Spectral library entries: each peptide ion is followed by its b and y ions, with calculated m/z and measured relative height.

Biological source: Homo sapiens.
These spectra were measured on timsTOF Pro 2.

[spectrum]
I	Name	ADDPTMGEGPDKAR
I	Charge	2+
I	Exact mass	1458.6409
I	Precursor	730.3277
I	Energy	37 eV
         n        m/e      Abund assignment
-------------------------------------------
         1    374.251      50.49         y3
         2    586.331      44.85         y5
         3    631.239      56.05         b6
         4    643.352      56.05         y6
         5    772.395      43.92         y7
         6    817.303      14.95         b8
         7    829.416      60.74         y8
         8    960.457      48.61         y9
         9   1061.504      28.98        y10
        10   1158.557     100.00        y11

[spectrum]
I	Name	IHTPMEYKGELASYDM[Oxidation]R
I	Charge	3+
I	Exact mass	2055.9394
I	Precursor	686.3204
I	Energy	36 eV
         n        m/e      Abund assignment
-------------------------------------------
         1    251.150      47.29         b2
         2    322.154      33.79         y2
         3    352.198     100.00         b3
         4    437.181      50.00         y3
         5    529.235      57.42       y9++
         6    580.291      56.10         b5
         7    593.782      95.95      b10++
         8    600.245      33.79         y4
         9    650.324      31.08      b11++
        10    674.814      70.95      y11++
        11    685.842      56.74      b12++
        12    687.277      37.16         y5
        13    709.334      27.71         b6
        14    729.358      51.37      b13++
        15    758.314      28.37         y6
        16    853.382      57.42      y14++
        17    871.398      43.92         y7
        18    872.397      41.89         b7
        19    903.906      50.68      y15++
        20   1000.440      47.29         y8
        21   1000.492      91.21         b8
        22   1057.462      33.79         y9
        23   1057.514      41.21         b9
        24   1185.557      43.92        y10
        25   1186.556      20.28        b10
        26   1348.620      47.29        y11

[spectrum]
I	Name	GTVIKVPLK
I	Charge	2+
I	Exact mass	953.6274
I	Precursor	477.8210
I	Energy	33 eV
         n        m/e      Abund assignment
-------------------------------------------
         1    258.145      58.50         b3
         2    260.197      83.64         y2
         3    357.250     100.00         y3
         4    371.229      23.27         b4
         5    456.318      48.44         y4
         6    499.324      33.33         b5
         7    584.413      73.58         y5
         8    598.392      69.19         b6
         9    695.445      58.50         b7
        10    697.497      28.30         y6
        11    796.565      28.30         y7
        12    808.529      29.57         b8

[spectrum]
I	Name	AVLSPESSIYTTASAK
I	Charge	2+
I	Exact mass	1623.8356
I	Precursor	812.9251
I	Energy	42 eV
         n        m/e      Abund assignment
-------------------------------------------
         1    218.150      73.00         y2
         2    284.197      42.99         b3
         3    371.229      50.00         b4
         4    376.219      39.99         y4
         5    477.267      60.01         y5
         6    578.314      50.00         y6
         7    684.356      54.98         b7
         8    741.378      68.99         y7
         9    854.462       9.00         y8
        10    884.472      40.99         b9
        11    941.494      56.01         y9
        12   1028.526      33.01        y10
        13   1148.583      43.99        b11
        14   1157.568      22.00        y11
        15   1254.621     100.00        y12
        16   1341.653      77.00        y13
        17   1454.737      24.00        y14

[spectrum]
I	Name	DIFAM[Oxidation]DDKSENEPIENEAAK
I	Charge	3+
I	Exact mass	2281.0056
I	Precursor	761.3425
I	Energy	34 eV
         n        m/e      Abund assignment
-------------------------------------------
         1    229.118      45.21         b2
         2    289.187      36.30         y3
         3    376.187      35.67         b3
         4    436.230      40.14       y8++
         5    447.224      52.25         b4
         6    532.273      56.69         y5
         7    594.259      45.21         b5
         8    641.766     100.00      b11++
         9    661.315      56.05         y6
        10    706.288      57.32      b12++
        11    774.399      63.67         y7
        12    844.884      55.42      y15++
        13    871.452      33.13         y8
        14    918.402      57.96      y16++
        15    932.899      59.23      b16++
        16    952.408      24.21         b8
        17    953.920      73.24      y17++
        18   1000.495      14.65         y9
        19   1027.455      82.81      y18++
        20   1168.483      21.66        b10
        21   1282.526      11.46        b11
        22   1411.568      12.10        b12

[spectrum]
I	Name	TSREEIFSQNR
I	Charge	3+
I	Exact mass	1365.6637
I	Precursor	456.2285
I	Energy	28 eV
         n        m/e      Abund assignment
-------------------------------------------
         1    417.220      43.04         y3
         2    432.217      29.69       b7++
         3    474.231      37.57         b4
         4    475.733      55.76       b8++
         5    504.252      70.90         y4
         6    589.799      54.54       y9++
         7    603.273      94.53         b5
         8    633.315      61.23      y10++
         9    651.321     100.00         y5
        10    716.357      84.86         b6
        11    764.405      29.69         y6
        12    863.426      36.35         b7
        13   1022.490      45.46         y8
        14   1178.591       5.45         y9

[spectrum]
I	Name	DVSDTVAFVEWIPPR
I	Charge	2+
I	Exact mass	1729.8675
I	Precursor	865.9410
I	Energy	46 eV
         n        m/e      Abund assignment
-------------------------------------------
         1    369.224      72.75         y3
         2    417.162      30.20         b4
         3    482.309      44.56         y4
         4    518.209      41.09         b5
         5    617.278      36.13         b6
         6    668.388      29.20         y5
         7    688.315      47.02         b7
         8    797.430      27.73         y6
         9    835.383      28.22         b8
        10    896.499      32.18         y7
        11    934.452      35.16         b9
        12   1043.567     100.00         y8
        13   1063.494      17.82        b10
        14   1114.604      29.20         y9
        15   1213.673      18.81        y10
        16   1314.720      40.09        y11

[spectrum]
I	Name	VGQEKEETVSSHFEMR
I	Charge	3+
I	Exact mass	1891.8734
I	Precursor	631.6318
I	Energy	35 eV
         n        m/e      Abund assignment
-------------------------------------------
         1    285.156      44.41         b3
         2    306.159      24.40         y2
         3    403.684      32.79       y6++
         4    414.198      22.00         b4
         5    435.202      25.20         y3
         6    447.200      24.00       y7++
         7    496.735     100.00       y8++
         8    582.270      26.81         y4
         9    656.312      38.79      b12++
        10    676.301      36.01      y11++
        11    719.329      32.01         y5
        12    729.847       8.00      b13++
        13    740.348      45.19      y12++
        14    800.378      18.40         b7
        15    804.870      33.20      y13++
        16    806.361       8.00         y6
        17    868.899      34.01      y14++
        18    893.393      28.00         y7
        19    897.410      28.39      y15++
        20    901.426      22.00         b8
        21   1000.495      39.99         b9
        22   1174.559      15.20        b11
        23   1222.552      13.60        y10
        24   1608.732      12.81        y13

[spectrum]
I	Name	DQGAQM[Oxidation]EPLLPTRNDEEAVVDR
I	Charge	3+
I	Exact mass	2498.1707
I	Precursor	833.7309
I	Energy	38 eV
         n        m/e      Abund assignment
-------------------------------------------
         1    244.093      18.62         b2
         2    301.114      43.29         b3
         3    372.151      20.78         b4
         4    389.214      44.17         y3
         5    488.283      47.61         y4
         6    500.210      34.20         b5
         7    601.792      30.30      y10++
         8    647.245      59.72         b6
         9    652.315      31.59      y11++
        10    688.362      40.70         y6
        11    700.842     100.00      y12++
        12    757.384      35.94      y13++
        13    776.288      23.80         b7
        14    784.380      39.40      b14++
        15    813.926      32.91      y14++
        16    817.405      19.04         y7
        17    841.894      34.64      b15++
        18    862.452      69.29      y15++
        19    873.341      18.18         b8
        20    926.974      38.53      y16++
        21    932.432      19.04         y8
        22    986.425      31.18         b9
        23   1000.491      76.61      y17++
        24   1046.475      15.59         y9
        25   1055.989      26.42      b19++
        26   1064.521      37.67      y18++
        27   1099.509      32.91        b10
        28   1100.039      24.67      y19++
        29   1128.550      36.35      y20++
        30   1163.037      22.51      b21++
        31   1196.562      12.12        b11

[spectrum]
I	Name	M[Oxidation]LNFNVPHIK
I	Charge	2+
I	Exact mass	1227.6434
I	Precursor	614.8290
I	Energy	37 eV
         n        m/e      Abund assignment
-------------------------------------------
         1    261.127      54.10         b2
         2    375.170      43.43         b3
         3    494.309     100.00         y4
         4    707.420      41.80         y6
         5    735.349      54.10         b6
         6    854.488      47.53         y7
         7    968.531      91.80         y8
         8   1081.615      46.73         y9
         9   1082.545      56.54         b9